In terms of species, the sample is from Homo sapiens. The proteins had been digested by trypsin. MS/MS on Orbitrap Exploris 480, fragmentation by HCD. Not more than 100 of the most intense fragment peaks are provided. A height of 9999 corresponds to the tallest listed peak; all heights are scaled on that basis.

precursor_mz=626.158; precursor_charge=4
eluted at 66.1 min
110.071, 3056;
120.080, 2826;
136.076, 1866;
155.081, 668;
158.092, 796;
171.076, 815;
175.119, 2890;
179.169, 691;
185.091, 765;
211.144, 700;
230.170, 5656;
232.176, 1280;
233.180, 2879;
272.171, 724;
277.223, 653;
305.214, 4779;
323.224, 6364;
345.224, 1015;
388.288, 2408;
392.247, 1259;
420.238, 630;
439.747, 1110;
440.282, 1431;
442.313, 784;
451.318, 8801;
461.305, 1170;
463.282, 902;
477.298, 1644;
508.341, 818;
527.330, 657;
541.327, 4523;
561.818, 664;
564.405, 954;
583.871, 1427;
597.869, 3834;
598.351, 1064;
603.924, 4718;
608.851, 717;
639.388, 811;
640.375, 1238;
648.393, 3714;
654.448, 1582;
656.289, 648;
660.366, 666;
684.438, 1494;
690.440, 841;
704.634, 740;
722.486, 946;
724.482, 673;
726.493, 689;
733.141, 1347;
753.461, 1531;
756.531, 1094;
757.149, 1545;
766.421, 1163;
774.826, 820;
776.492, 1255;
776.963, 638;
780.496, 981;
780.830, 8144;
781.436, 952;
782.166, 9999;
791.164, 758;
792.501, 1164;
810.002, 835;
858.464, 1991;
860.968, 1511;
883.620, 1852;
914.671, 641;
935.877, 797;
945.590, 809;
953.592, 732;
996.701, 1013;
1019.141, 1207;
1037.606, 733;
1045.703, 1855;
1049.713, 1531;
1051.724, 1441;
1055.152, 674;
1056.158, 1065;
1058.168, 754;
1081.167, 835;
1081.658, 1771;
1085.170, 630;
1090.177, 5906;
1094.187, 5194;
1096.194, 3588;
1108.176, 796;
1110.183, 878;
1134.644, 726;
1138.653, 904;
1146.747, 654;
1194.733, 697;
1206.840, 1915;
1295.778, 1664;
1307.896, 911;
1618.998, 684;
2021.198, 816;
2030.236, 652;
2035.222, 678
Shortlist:
- [TMTpro]-SK[TMTpro]EQLTPLIK[TMTpro]K[TMTpro], probability 99%
Theoretical neutral mass: 2500.6099 Da; Intensity explained: 29%; Bond coverage: 8 of 10; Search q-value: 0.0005; Protein match: Apolipoprotein A-II (APOA2, P02652); Residues: 68-78; Species: Homo sapiens; Residues whose order the peaks leave open: K2-E3, P7-L8
Interpreted peaks:
ion	m/z
intact tag	305.214
b1	392.247
y2++	442.313
y1	451.318
b3++	477.298
b4++	541.327
b5++	597.869
y5++	603.924
b6-H2O++	639.388
b6++	648.393
y6++	654.448
b10+++	684.438
b8++	753.461
int(PLIK[TMTpro])	756.531
b9++	810.002
y2	883.620
b3	953.592
y3	996.701
b5	1194.733
y5	1206.840
b6	1295.778
y6	1307.896
b9	1618.998